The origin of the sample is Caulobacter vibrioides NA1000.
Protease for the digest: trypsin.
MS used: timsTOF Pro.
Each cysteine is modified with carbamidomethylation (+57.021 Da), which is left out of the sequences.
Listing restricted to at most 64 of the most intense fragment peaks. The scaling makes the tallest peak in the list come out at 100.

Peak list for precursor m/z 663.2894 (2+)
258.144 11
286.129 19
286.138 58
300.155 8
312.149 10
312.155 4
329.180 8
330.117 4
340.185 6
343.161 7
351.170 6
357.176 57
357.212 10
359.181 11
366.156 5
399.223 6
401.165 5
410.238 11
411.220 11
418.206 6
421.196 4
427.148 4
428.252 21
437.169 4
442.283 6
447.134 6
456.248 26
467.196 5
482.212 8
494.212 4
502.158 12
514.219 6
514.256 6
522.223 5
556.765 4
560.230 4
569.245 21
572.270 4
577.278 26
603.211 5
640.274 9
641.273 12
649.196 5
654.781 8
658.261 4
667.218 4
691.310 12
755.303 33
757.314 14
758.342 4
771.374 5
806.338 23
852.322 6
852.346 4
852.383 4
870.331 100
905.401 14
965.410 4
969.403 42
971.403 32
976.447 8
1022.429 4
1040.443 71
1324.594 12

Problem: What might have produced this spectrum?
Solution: GDIAVDDASMM(+15.99)KG (0.90) / GDIAVDDASM(+15.99)MKG (0.10)

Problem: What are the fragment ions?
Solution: 351.17 y(3), 482.21 y(4), 569.25 y(5), 640.27 y(6), 755.30 y(7), 870.33 y(8), 969.40 y(9), 1040.44 y(10), 286.14 b(3), 357.18 b(4), 456.25 b(5), 691.31 y(7)-CH4SO, 806.34 y(8)-CH4SO, 852.32 y(8)-H2O, 905.40 y(9)-CH4SO, 976.45 y(10)-CH4SO, 1022.43 y(10)-H2O, 258.14 a(3), 329.18 a(4), 428.25 a(5), 654.78 parent-NH3^2, 300.16 internal DIA, 399.22 internal DIAV, 401.17 internal AVDD, 494.21 internal SMM(+15.99)K

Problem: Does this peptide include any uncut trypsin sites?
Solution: It contains 1, located after K12.

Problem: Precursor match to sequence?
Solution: Error +0.3 ppm vs. calculated m/z 663.2892.

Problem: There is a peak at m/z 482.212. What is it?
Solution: The peak at m/z 482.212 is the ion y(4), which here means the last 4 residues (MMKG), charge 1+.